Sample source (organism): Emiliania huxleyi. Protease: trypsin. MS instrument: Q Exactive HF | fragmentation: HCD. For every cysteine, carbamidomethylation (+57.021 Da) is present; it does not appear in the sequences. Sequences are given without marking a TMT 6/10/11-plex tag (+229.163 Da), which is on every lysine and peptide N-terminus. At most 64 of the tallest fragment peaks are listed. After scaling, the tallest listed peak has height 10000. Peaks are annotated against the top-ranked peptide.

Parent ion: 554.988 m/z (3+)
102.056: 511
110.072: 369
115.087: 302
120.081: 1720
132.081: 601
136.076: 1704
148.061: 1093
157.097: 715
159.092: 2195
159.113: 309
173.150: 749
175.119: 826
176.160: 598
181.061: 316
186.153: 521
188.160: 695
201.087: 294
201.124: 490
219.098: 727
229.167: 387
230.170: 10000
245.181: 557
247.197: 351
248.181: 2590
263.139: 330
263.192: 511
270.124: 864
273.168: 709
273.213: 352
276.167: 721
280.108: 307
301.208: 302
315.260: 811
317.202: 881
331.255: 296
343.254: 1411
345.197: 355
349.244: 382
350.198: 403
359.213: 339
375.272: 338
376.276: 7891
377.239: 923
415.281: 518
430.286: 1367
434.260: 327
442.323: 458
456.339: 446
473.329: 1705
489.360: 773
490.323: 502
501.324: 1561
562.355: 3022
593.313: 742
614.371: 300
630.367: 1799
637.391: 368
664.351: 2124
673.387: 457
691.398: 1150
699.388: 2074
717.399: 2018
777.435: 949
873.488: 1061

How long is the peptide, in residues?
The peptide is 11 residues long.

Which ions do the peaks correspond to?
imm. E = 102.056 | imm. W = 159.092 | whole tag = 230.170 | y2-17^2 = 273.168 | b1 = 317.202 | y1 = 376.276 | b2 = 430.286 | a3 = 473.329 | b3 = 501.324 | y2 = 562.355 | b4 = 630.367 | y3-18 = 673.387 | y3 = 691.398 | b5-18 = 699.388 | b5 = 717.399 | b7 = 873.488

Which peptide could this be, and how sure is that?
SLAESVGVEWK (confidence 99%)